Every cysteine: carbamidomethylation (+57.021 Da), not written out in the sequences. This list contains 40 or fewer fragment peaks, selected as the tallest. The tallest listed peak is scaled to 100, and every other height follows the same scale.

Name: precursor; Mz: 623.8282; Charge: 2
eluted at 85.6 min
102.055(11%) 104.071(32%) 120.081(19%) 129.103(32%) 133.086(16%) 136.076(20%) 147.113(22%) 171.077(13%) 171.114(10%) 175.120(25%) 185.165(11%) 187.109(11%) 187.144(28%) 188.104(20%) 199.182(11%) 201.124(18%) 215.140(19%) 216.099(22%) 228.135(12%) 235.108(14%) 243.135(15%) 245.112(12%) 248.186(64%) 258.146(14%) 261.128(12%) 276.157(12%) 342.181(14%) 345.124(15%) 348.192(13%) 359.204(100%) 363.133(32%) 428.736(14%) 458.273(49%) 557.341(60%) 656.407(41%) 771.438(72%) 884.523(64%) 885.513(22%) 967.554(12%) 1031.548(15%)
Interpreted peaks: 175.120 = y1, 359.204 = y3, 458.273 = y4, 557.341 = y5, 656.407 = y6, 771.438 = y7, 884.523 = y8, 1031.548 = y9, 216.099 = b2, 363.133 = b3, 342.181 = y3-NH3, 967.554 = y9-CH4SO, 345.124 = b3-H2O, 188.104 = a2, 261.128 = internal M(+15.99)L
ID: NTM(+15.99)LDVVVPSR (99%)
Monoisotopic mass: 1245.6387 Da
Precursor mass error: +2.5 ppm
Measured neutral mass: 1245.642 Da
Order not fixed by the main ion series: N1-T2, P9-S10

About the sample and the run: Taxonomy: Marchantia polymorpha. Protease for the digest: trypsin. Acquisition details: instrument Q Exactive, fragmentation HCD.